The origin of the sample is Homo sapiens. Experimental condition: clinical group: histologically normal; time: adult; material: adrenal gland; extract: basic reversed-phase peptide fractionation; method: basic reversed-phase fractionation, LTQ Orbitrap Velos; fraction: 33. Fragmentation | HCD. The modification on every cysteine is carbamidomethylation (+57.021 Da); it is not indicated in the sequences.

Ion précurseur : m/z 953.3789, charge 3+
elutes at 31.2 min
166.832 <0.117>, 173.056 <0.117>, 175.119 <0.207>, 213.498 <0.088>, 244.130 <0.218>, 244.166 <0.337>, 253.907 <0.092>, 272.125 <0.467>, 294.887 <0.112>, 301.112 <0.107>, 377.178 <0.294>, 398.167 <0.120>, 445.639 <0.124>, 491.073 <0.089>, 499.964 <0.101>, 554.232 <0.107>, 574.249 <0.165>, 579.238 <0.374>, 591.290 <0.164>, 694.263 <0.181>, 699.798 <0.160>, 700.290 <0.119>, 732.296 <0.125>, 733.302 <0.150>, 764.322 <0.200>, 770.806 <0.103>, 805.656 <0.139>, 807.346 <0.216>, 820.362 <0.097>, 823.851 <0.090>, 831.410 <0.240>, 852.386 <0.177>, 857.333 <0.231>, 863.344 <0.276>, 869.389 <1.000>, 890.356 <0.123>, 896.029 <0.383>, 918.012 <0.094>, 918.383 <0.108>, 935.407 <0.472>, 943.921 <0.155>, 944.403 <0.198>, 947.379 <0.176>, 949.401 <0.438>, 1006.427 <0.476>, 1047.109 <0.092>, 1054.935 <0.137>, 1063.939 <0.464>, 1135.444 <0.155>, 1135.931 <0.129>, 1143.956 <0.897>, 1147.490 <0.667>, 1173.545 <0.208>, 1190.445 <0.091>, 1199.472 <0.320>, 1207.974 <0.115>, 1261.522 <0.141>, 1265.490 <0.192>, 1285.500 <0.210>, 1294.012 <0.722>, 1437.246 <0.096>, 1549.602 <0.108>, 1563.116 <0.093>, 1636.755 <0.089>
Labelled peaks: 173.056 is b2, 175.119 is y1, 244.130 is a3, 272.125 is b3, 301.112 is internal GDQ, 377.178 is y3, 574.249 is y10^2, 579.238 is y5, 591.290 is internal PLEHN, 694.263 is y6, 699.798 is y12^2, 764.322 is y13^2, 807.346 is y7, 869.389 is y15^2, 896.029 is y23^3, 918.383 is y8-17, 935.407 is y8, 947.379 is p-18^3, 949.401 is y16^2, 1006.427 is y17^2, 1054.935 is y18-18^2, 1063.939 is y18^2, 1135.444 is y19-17^2, 1143.956 is y19^2, 1147.490 is y10, 1199.472 is y20-17^2, 1207.974 is y20^2, 1261.522 is y11, 1265.490 is y21^2, 1285.500 is y22-17^2, 1294.012 is y22^2
Proposed sequence: DGVGDQCDNCPLEHNPDQLDSDSDR (confidence 99%)
Calculated mass: 2857.1151 Da
Precursor error: -0.1 ppm
Intensity explained: 69%
Cleavages seen: 19 of 24
Species: Homo sapiens
Measured neutral mass: 2857.115 Da
Order not shown by the fragments: D1-G2, P11-L12, P16-D17, S21-D22, S23-D24